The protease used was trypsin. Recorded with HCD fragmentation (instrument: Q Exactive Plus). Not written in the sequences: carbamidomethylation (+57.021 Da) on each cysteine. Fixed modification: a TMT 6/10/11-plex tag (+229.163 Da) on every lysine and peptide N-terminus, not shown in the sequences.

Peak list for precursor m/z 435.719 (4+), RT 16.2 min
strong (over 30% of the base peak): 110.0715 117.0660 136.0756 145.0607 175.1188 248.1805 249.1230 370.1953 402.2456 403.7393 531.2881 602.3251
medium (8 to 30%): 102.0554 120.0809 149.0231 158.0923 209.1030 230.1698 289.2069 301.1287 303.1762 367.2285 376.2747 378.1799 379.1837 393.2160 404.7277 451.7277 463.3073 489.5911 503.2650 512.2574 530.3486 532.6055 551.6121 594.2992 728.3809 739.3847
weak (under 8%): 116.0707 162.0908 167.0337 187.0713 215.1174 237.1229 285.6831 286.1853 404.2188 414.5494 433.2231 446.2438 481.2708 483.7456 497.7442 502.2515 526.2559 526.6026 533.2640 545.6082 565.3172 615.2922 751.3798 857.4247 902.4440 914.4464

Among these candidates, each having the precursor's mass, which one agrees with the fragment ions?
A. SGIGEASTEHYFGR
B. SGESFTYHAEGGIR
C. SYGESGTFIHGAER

SGESFTYHAEGGIR, choice B.

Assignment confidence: very strong, 99%
Matched peaks:
175.1188  y1
402.2456  y4
531.2881  y5
602.3251  y6
739.3847  y7
370.1953  y7++
902.4440  y8
451.7277  y8++
502.2515  y9++
503.2650  b3
158.0923  y1-NH3
289.2069  a1
187.0713  int GE
209.1030  int HA
249.1230  int FT
301.1287  int YH
102.0554  immonium E
110.0715  immonium H
120.0809  immonium F
136.0756  immonium Y
230.1698  intact tag